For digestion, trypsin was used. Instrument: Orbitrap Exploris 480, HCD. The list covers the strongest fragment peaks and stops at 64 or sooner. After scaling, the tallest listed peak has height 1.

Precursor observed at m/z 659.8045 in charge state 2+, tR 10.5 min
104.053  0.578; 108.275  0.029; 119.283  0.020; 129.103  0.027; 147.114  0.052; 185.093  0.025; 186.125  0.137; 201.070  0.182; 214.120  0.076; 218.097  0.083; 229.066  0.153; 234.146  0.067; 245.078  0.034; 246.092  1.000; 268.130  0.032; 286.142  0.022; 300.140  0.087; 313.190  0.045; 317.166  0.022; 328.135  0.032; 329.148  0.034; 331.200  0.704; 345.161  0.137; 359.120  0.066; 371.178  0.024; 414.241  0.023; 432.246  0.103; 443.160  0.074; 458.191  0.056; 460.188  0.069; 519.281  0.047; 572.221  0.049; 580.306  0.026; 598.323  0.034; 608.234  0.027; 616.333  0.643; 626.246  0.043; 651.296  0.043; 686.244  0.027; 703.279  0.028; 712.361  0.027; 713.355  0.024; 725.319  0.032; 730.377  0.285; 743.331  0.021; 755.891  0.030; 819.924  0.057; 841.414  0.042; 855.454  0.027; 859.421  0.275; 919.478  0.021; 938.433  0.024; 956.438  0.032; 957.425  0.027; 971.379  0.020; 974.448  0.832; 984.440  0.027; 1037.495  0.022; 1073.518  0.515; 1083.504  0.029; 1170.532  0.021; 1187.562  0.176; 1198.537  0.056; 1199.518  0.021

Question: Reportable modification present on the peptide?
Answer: None.

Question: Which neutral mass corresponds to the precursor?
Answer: Taking the proton mass 1.00728 off the m/z and then multiplying by 2 gives 1317.594 Da.

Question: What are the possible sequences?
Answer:
#1 MNVDENPSTPSK, 99%

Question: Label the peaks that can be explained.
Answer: M immonium = 104.05; y1-H2O = 129.10; y1 = 147.11; PS internal = 185.09; NV-CO internal = 186.13; NV internal = 214.12; a2 = 218.10; b2-NH3 = 229.07; y2 = 234.15; DE internal = 245.08; b2 = 246.09; PST-H2O internal = 268.13; PST internal = 286.14; y3-H2O = 313.19; a3 = 317.17; b3-NH3 = 328.14; NVD internal = 329.15; y3 = 331.20; b3 = 345.16; DEN internal = 359.12; y4-H2O = 414.24; y4 = 432.25; b4-NH3 = 443.16; NVDE internal = 458.19; b4 = 460.19; y5 = 519.28; y6-H2O = 598.32; y6 = 616.33; precursor-NH3(2+) = 651.30; b6-NH3 = 686.24; b6 = 703.28; y7-H2O = 712.36; y7-NH3 = 713.36; y7 = 730.38; y8-H2O = 841.41; y8 = 859.42; y9-H2O = 956.44; y9-NH3 = 957.43; b9-NH3 = 971.38; y9 = 974.45; y10 = 1073.52; y11-NH3 = 1170.53; y11 = 1187.56

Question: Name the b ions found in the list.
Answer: b2, b3, b4 and b6.

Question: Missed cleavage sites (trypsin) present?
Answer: No missed cleavages.